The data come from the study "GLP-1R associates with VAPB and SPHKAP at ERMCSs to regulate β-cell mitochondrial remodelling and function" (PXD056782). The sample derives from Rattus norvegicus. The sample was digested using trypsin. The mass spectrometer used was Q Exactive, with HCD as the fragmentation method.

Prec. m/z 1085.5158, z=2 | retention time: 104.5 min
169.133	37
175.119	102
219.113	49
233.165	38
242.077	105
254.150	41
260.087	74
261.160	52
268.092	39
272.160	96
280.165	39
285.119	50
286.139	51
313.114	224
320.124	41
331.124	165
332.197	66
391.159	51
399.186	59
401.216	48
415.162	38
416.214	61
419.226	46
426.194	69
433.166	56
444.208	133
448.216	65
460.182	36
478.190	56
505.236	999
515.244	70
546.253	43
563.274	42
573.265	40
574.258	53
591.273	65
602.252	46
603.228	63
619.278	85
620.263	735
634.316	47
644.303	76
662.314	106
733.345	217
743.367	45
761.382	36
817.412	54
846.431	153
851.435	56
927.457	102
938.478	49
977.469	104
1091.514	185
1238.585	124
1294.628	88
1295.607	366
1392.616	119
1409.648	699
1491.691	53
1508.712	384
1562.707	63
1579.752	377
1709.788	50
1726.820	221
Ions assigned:
y5+ 505.236
y6+ 620.263
y13+ 1409.648
y14+ 1508.712
y15+ 1579.752
y12+ 1295.607
b4-H2O+ 313.114
y16+ 1726.820
y7+ 733.345
y10+ 1091.514
b4+ 331.124
y8+ 846.431
b5+ 444.208
y11+ 1238.585
y13-NH3+ 1392.616
b7+ 662.314
b3-H2O+ 242.077
y9+ 977.469
y1+ 175.119
int. SAL 272.160
b7-H2O+ 644.303
b3+ 260.087
b5-H2O+ 426.194
int. ALF 332.197
b6+ 591.273
y4+ 448.216
a5+ 416.214
y14-NH3+ 1491.691
int. LF 261.160
int. IN(deam)G 286.139
y16-NH3+ 1709.788
int. FA 219.113
a7+ 634.316
y6-H2O+ 602.252
int. SALF 419.226
b8-H2O+ 743.367
int. SAL-H2O 254.150
b6-H2O+ 573.265
int. LF-CO 233.165
b8+ 761.382
Peptide candidates:
* GDSALFAVNGFNMLIN(deam)GGSER	99%
Modified residues: deamidation on N16; Calculated mass: 2169.0161 Da; Precursor error: +0.5 ppm; Explained intensity: 84%; Backbone bonds with an ion: 16 of 20; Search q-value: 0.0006